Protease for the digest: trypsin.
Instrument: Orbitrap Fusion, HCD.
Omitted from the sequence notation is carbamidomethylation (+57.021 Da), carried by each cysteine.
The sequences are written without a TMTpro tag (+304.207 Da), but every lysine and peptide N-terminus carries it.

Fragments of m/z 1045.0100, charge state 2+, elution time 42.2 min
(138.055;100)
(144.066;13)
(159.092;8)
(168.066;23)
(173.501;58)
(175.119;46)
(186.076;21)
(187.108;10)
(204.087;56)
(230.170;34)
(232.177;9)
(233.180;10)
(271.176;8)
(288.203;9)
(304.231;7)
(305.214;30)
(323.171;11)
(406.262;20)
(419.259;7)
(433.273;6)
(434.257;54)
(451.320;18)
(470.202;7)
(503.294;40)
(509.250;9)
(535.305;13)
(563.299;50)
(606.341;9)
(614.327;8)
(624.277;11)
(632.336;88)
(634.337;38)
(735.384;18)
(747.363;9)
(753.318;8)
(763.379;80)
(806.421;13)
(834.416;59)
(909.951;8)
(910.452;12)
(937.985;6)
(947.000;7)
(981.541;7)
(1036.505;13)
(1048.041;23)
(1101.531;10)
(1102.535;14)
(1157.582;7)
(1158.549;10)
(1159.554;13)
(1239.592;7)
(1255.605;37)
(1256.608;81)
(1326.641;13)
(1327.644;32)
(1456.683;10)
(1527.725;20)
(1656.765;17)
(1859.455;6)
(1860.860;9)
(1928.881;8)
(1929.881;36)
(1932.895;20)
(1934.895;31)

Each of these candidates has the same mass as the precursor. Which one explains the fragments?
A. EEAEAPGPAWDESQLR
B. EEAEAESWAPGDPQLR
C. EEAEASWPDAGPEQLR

A
b and y ions matched in the spectrum: 14 for A, 9 for B and 9 for C.

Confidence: confident
Ions assigned: Imm-W = 159.09, y1 = 175.12, y2-NH3 = 271.18, y2 = 288.20, whole tag = 305.21, internal-APGP = 323.17, a1 = 406.26, b1 = 434.26, internal-PAWD = 470.20, y4 = 503.29, internal-PGPAW = 509.25, a2 = 535.31, b2 = 563.30, a3 = 606.34, y5-H2O = 614.33, internal-PGPAWD = 624.28, y5 = 632.34, b3 = 634.34, a4 = 735.38, y6 = 747.36, b4 = 763.38, a5 = 806.42, b5 = 834.42, precursor-NH3^2+ = 1036.51, y9 = 1101.53, y9 13C = 1102.54, y10 = 1158.55, y10 13C = 1159.55, y11 = 1255.61, y12 = 1326.64